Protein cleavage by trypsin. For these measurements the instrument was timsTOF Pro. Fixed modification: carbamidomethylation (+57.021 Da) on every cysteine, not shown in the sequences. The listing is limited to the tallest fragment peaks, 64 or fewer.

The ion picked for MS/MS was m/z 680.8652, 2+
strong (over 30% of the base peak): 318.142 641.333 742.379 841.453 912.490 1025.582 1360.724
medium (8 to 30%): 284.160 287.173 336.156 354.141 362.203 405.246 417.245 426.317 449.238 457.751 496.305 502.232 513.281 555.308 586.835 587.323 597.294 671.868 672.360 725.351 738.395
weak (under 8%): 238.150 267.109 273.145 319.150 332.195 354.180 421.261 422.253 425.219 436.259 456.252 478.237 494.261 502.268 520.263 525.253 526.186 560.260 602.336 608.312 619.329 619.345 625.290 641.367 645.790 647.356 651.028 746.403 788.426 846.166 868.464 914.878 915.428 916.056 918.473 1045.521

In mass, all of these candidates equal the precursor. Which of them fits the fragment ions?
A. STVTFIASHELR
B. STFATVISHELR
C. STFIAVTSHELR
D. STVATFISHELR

It is C, STFIAVTSHELR. Tally of matched b and y ions: 3 for A, 6 for B, 11 for C and 3 for D.

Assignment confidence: high
Identified fragments:
y3: 417.245
y5: 641.333
y6: 742.379
y7: 841.453
y8: 912.490
y9: 1025.582
y9^2+: 513.281
y10^2+: 586.835
b3: 336.156
b4: 449.238
b6: 619.345
y6-NH3: 725.351
b3-H2O: 318.142
b5-H2O: 502.268
parent-H2O^2+: 671.868
parent-NH3^2+: 672.360
parent: 1360.724
HE internal: 267.109
FIA internal: 332.195
SHE internal: 354.141